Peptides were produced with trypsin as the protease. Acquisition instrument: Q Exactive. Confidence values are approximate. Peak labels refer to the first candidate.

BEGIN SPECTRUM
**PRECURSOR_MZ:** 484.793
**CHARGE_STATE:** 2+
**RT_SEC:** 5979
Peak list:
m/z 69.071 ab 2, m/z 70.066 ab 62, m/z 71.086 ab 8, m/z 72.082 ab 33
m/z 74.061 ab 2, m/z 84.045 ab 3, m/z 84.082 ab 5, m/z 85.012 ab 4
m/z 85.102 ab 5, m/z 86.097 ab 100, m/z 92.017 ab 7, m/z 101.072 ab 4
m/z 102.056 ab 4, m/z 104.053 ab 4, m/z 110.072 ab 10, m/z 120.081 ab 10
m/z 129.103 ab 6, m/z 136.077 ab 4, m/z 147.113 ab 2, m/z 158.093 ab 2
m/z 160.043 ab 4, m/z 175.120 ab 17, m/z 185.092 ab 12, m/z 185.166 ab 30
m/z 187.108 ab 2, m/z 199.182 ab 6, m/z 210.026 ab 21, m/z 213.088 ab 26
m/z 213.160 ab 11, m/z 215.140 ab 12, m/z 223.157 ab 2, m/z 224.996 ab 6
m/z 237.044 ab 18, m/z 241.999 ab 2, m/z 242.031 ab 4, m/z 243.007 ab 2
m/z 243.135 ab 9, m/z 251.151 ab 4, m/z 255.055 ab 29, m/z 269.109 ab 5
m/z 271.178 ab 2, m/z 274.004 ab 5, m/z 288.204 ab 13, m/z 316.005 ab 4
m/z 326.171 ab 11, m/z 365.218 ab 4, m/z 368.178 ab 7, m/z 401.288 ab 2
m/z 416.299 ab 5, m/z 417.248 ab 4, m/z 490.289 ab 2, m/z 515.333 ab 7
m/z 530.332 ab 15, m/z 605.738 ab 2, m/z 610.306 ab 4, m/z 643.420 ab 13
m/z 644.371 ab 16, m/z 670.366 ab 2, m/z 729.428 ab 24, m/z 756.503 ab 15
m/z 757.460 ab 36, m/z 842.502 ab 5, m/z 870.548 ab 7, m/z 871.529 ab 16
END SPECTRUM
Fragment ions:
- imm. L/I, 86.097
- imm. P, 70.066
- b2, 213.088
- y1, 175.120
- y7, 871.529
- y4, 530.332
- y6, 756.503
- y5, 643.420
- y2, 288.204
- a2, 185.092
- int. LE-CO, 215.140
- b3, 326.171
- int. LE, 243.135
- imm. E, 102.056
- y3, 417.248
- imm. E-H2O, 84.045
- y1-NH3, 158.093
- y2-NH3, 271.178
Putative IDs: {"PDLLLELR": "90%", "PDLLIELR": "10%"}
Formula: C44H77N11O13
Calculated mass: 967.5702 Da
Bond coverage: 7 of 7
Measured neutral mass: 967.571 Da
Residues whose order the peaks leave open: none
Probably co-isolated: VLLENLLR (2+, m/z 485.31): b2 213.160, y3 401.288, y4 515.333, y5 644.371, y6 757.460, y7 870.548